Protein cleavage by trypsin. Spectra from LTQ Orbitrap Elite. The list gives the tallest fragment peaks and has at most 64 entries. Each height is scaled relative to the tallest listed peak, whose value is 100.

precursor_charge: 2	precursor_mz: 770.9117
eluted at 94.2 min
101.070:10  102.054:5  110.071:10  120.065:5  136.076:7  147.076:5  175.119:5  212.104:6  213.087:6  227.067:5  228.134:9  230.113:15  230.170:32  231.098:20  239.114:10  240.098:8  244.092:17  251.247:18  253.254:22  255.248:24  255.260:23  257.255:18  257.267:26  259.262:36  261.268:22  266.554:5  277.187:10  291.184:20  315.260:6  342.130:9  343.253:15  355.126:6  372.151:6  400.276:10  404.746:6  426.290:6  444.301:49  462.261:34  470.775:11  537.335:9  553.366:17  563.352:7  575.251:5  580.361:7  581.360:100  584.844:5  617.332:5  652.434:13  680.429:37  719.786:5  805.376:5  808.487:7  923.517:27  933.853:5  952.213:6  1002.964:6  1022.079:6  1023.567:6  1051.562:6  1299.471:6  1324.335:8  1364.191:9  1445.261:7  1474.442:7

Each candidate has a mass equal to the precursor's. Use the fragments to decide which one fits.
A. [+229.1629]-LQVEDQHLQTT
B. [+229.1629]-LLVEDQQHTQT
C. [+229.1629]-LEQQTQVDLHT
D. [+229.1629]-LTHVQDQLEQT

Option D: [+229.1629]-LTHVQDQLEQT. A count of matched b and y ions gives 3 for A, 2 for B, 2 for C and 9 for D.

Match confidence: 0.99
Annotated peaks:
101.070 → imm Q
102.054 → y1-H2O
110.071 → imm H
120.065 → y1
228.134 → internal VQ
230.113 → y2-H2O
230.170 → whole tag
231.098 → y2-NH3
239.114 → internal TH
244.092 → internal QD
315.260 → a1
343.253 → b1
372.151 → internal QDQ
404.746 → b5(2+)
426.290 → b2-H2O
444.301 → b2
462.261 → b6(2+)
553.366 → a3
563.352 → b3-H2O
581.360 → b3
652.434 → a4
680.429 → b4
808.487 → b5
923.517 → b6